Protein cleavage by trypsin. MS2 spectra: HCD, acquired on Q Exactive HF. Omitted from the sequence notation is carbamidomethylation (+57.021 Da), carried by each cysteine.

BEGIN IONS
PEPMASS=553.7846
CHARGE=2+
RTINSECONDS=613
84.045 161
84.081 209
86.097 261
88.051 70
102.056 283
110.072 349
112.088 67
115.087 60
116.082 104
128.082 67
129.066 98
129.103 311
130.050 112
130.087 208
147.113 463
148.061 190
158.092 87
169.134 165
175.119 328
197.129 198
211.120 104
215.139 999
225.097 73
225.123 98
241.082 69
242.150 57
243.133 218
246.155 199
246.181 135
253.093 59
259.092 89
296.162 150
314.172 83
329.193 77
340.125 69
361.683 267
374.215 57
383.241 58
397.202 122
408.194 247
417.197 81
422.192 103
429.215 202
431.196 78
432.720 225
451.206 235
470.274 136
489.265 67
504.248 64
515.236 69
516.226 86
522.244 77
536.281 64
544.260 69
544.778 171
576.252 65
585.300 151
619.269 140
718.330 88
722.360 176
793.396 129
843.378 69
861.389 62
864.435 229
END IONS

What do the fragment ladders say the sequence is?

The precursor appears at m/z 553.7846 with charge 2+; its neutral mass is 1105.555 Da.

y fragments, read from the C-terminus, starting with one water and one proton (19.018):
y1 147.113: +128.095 = K
y2 246.181: +99.068 = V
y3 383.241: +137.060 = H
y4 470.274: +87.033 = S
y5 585.300: +115.026 = D
y6 722.360: +137.060 = H
y7 793.396: +71.036 = A
y8 864.435: +71.039 = A
Delta mass, final y ion to intact peptide (MH+): 242.13 = a gap (could be E + L/I, or K + N, in either order)

From the N-terminus, the b series, with one proton (1.007) as its origin:
b2 243.133: +242.126 = a gap (could be E + L/I, or K + N, in either order)
b3 314.172: +71.039 = A
b(n) 861.389: +547.217 = an unresolved gap
MH+ minus water minus the last b ion: 227.16 = a gap (could be K + V, in either order)

Sequence with mass gaps: <gap 242.126>AAHDSHVK.

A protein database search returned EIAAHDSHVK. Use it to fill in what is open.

The gap of 242.126 is EI, calculated 242.127.
Calculated mass 1105.552 Da; observed 1105.555 Da.

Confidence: secure
Identified fragments: {"84.045": "imm(E-H2O)", "84.081": "imm(K-NH3)", "86.097": "imm(L/I)", "102.056": "a1", "110.072": "imm(H)", "129.103": "y1-H2O", "130.087": "y1-NH3", "147.113": "y1", "215.139": "a2", "225.097": "int SH", "225.123": "b2-H2O", "243.133": "b2", "246.181": "y2", "253.093": "int HD", "296.162": "b3-H2O", "314.172": "b3", "340.125": "int HDS", "361.683": "y6^2", "383.241": "y3", "397.202": "y7^2", "422.192": "b8-H2O^2", "431.196": "b8^2", "432.720": "y8^2", "470.274": "y4", "489.265": "y9^2", "544.778": "p-H2O^2", "585.300": "y5", "722.360": "y6", "793.396": "y7", "843.378": "b8-H2O", "861.389": "b8", "864.435": "y8"}